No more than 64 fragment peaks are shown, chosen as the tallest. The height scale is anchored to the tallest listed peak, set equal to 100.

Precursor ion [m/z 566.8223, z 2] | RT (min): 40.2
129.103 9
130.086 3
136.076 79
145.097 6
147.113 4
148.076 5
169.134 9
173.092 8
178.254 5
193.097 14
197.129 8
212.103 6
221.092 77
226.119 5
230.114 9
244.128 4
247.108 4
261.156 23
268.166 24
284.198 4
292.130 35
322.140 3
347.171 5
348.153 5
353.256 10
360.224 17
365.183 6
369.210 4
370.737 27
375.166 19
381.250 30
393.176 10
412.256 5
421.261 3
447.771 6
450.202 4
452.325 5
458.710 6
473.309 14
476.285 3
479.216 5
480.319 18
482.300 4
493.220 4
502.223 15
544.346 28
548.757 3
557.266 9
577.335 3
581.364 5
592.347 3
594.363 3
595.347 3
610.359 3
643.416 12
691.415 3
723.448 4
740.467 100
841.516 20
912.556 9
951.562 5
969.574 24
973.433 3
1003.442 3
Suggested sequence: YGATPVALVNK [99%]
Elemental formula: C52H85N13O15
Error: +1.1 ppm
Share of listed intensity explained: 84%
Bonds covered: 10 of 10
Neutral mass: 1131.630 Da
Residues the ladder does not order: none
Explained peaks:
129.10: y1-H2O
130.09: y1-NH3
136.08: imm(Y)
145.10: int AT-CO
147.11: y1
169.13: int PV-CO
173.09: int AT
193.10: a2
197.13: int PV
212.10: int GAT-H2O
221.09: b2
230.11: int GAT
244.13: y2-NH3
261.16: y2
268.17: int PVA
284.20: int VAL
292.13: b3
360.22: y3
365.18: a4
370.74: y7(2+)
375.17: b4-H2O
381.25: int PVAL
393.18: b4
412.26: y8-H2O(2+)
421.26: y8(2+)
447.77: y9-H2O(2+)
473.31: y4
476.29: y10-H2O(2+)
480.32: int PVALV
544.35: y5
594.36: int PVALVN
643.42: y6
723.45: y7-NH3
740.47: y7
841.52: y8
912.56: y9
951.56: y10-H2O
969.57: y10

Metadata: The sample was taken from Moorella thermoacetica ATCC 39073. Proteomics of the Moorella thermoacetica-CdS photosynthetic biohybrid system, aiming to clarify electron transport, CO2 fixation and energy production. Sample details: strain: ATCC 39073. The protein sample was treated with trypsin for digestion. Instrument: Orbitrap Fusion Lumos; fragmentation: HCD.